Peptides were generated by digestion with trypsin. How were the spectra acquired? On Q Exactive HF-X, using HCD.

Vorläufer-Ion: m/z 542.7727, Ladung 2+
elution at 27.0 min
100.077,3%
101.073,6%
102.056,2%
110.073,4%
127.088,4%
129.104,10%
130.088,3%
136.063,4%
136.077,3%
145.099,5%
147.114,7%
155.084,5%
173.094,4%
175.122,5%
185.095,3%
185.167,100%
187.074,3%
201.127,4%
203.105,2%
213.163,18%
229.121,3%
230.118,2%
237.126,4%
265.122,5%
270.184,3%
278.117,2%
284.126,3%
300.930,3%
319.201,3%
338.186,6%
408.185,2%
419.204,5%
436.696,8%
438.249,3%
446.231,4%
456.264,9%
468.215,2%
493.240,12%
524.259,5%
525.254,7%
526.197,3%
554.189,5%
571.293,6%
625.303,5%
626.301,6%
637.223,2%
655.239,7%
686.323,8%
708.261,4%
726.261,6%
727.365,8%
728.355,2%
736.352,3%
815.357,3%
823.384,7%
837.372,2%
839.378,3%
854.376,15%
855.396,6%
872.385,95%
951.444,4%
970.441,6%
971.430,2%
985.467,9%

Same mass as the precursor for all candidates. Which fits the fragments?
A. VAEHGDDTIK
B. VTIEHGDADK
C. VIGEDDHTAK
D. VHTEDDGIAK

VIGEDDHTAK, listed as C. Ion types: b and y; matched: 3 for A, 5 for B, 13 for C and 4 for D.

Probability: 99%
What each peak is: E immonium = 102.056, H immonium = 110.073, y1-H2O = 129.104, y1-NH3 = 130.088, TA-CO internal = 145.099, y1 = 147.114, TA-H2O internal = 155.084, TA internal = 173.094, a2 = 185.167, GE internal = 187.074, y2-NH3 = 201.127, b2 = 213.163, b3 = 270.184, y3 = 319.201, y7(2+) = 408.185, y8(2+) = 436.696, y4-H2O = 438.249, y4 = 456.264, y9(2+) = 493.240, y5 = 571.293, y6 = 686.323, y7 = 815.357, y8-H2O = 854.376, y8 = 872.385, y9 = 985.467